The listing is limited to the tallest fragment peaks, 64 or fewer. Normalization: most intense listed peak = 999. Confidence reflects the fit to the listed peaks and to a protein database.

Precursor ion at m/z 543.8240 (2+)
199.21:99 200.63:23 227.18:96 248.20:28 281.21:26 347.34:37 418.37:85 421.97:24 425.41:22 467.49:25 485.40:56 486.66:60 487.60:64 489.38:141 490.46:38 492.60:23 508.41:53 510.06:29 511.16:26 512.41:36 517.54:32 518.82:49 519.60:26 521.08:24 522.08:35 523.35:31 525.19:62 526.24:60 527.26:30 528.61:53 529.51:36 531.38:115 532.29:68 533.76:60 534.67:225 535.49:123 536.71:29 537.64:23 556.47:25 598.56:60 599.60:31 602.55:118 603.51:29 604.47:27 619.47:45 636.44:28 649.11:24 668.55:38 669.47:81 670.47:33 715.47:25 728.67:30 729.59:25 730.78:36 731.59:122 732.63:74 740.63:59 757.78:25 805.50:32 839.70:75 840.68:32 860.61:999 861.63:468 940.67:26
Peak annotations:
y2: 248.20
y3: 347.34
y4: 418.37
y5: 489.38
y6: 602.55
y7: 731.59
y8: 860.61
b2: 227.18
b4: 485.40
b5: 598.56
b6: 669.47
b7: 740.63
b8: 839.70
b9: 940.67
a2: 199.21
p-H2O(2+): 534.67
y5 isotope: 490.46
b5 isotope: 599.60
y6 isotope: 603.51
b6 isotope: 670.47
y7 isotope: 732.63
b8 isotope: 840.68
y8 isotope: 861.63
Top candidate: LIEELAAVTK (confidence 0.99)
Formula: C49H87N11O16
Monoisotopic mass: 1085.6332 Da
Precursor mass error: +0.2 ppm
Backbone bonds with an ion: 8 of 9
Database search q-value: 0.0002
Order not shown by the fragments: none

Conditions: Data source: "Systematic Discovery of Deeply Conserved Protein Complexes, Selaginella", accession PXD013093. The sample was taken from Selaginella moellendorffii. Sample conditions: run type: fraction series; material: green tissue; extract: native protein extract, size exclusion chromatography; fraction: SEC fraction 05. The proteins were cleaved with trypsin. Data acquired on Orbitrap Fusion Lumos. MS2 resolution: low (0.5 m/z tolerance).